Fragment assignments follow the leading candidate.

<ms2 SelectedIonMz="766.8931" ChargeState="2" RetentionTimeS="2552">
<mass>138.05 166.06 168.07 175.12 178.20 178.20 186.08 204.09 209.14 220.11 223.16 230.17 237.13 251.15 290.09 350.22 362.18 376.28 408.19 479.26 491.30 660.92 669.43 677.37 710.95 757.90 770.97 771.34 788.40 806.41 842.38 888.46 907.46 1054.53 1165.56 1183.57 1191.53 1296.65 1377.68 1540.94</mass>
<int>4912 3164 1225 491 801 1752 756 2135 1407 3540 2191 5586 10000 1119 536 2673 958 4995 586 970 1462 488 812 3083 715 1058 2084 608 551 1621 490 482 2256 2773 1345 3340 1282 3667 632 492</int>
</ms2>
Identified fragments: 376.28 is y1; 491.30 is y2; 677.37 is y4; 806.41 is y5; 907.46 is y6; 1054.53 is y7; 1183.57 is y8; 1296.65 is y9; 237.13 is b2; 350.22 is b3; 479.26 is b4; 788.40 is y5-H2O; 1165.56 is y8-H2O; 209.14 is a2; 757.90 is parent-H2O²⁺; 223.16 is int(HI-CO); 251.15 is int(HI); 230.17 is intact tag
Top hit: VHIEFTEGEDK(tmt), 0.99
Modified residues: a TMT 6/10/11-plex tag on K11 | Formula: C65[13C]4H106N15[15N]O23 | Calculated mass: 1531.7721 Da | Mass error: -0.3 ppm | Matched intensity: 63% | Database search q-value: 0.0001 | Protein match: Vigilin (Hdlbp, Q8VDJ3)

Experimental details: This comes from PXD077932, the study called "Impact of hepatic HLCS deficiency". Organism of origin: Mus musculus. Sample conditions: run type: fraction series; material: liver; genotype: Hlcs floxed; time: 24 h fasted; tmt mix: eGFP-injected control and iCre-injected Hlcs liver knockout; fraction: 6. Proteolytic enzyme: trypsin. MS/MS on Orbitrap Fusion Lumos, fragmentation by HCD.